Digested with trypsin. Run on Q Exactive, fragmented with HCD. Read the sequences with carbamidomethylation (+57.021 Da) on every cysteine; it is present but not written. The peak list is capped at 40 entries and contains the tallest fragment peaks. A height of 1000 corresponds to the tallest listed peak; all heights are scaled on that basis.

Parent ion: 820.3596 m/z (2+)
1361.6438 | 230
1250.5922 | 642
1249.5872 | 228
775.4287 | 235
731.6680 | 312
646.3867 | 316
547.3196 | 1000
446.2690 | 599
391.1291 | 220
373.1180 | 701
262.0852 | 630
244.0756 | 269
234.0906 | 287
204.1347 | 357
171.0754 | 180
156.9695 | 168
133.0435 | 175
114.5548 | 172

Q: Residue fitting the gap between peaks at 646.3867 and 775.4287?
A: gap=129.0420; residue=glutamate (E); residue mass=129.0426

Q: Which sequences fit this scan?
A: CTESEEEEVTK(+114.04)GK
Estimated confidence: 99%

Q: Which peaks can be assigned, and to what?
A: 204.1347 y2+, 446.2690 y3+, 547.3196 y4+, 646.3867 y5+, 775.4287 y6+, 1249.5872 y10+, 262.0852 b2+, 391.1291 b3+, 244.0756 b2-H2O+, 373.1180 b3-H2O+, 133.0435 a1+, 234.0906 a2+